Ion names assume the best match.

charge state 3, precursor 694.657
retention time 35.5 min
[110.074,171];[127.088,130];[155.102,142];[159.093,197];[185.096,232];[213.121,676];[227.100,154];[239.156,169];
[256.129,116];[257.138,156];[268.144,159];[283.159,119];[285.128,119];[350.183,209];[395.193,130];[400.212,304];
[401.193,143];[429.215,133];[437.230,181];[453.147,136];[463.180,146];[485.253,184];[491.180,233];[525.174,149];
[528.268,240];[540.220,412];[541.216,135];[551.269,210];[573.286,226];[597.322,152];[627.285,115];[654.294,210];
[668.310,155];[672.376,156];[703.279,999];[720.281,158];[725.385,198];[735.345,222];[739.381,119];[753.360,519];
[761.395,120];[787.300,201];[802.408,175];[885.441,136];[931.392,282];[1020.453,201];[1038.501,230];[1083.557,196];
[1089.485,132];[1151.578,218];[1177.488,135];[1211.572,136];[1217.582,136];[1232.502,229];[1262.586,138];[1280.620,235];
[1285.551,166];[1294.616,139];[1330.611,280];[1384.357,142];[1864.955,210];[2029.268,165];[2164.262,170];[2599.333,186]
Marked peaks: 213.121 -> y2 +PP | 350.183 -> y3 +H | 227.100 -> y4 2+ +C | 540.220 -> y5 +S | 703.279 -> y6 +Y | 931.392 -> y8 +EV | 654.294 -> b6 | 753.360 -> b7 +V | 1038.501 -> b10 +PST | 1151.578 -> b11 +L | 1280.620 -> b12 +E | 735.345 -> b7-H2O | 1262.586 -> b12-H2O | 127.088 -> a2 | 528.268 -> internal PSTLE | 110.074 -> immonium H | 159.093 -> immonium W
Proposed peptides:
* GPWSPEVPSTLEVYSCHPP, probability 99%
Formula: C95H136N22O29S
Intensity explained: 40%
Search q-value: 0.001
Source protein: Interleukin-21 receptor (IL21R, Q9HBE5)
Protein's organism: Homo sapiens

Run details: The sample was prepared from Homo sapiens. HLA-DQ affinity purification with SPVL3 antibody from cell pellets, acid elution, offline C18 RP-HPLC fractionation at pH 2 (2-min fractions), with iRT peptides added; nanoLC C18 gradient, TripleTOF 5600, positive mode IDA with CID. Conditions of this sample: run type: fraction series; strain: IHW09052; material: HLA-homozygous B lymphoblastoid cells; medium: RPMI with 15% fetal bovine serum and sodium pyruvate; extract: HLA-DQ-bound peptides (SPVL3 antibody affinity eluate); fraction: RP-HPLC fraction 24. The peptides were measured without protease digestion. Recorded on TripleTOF 5600.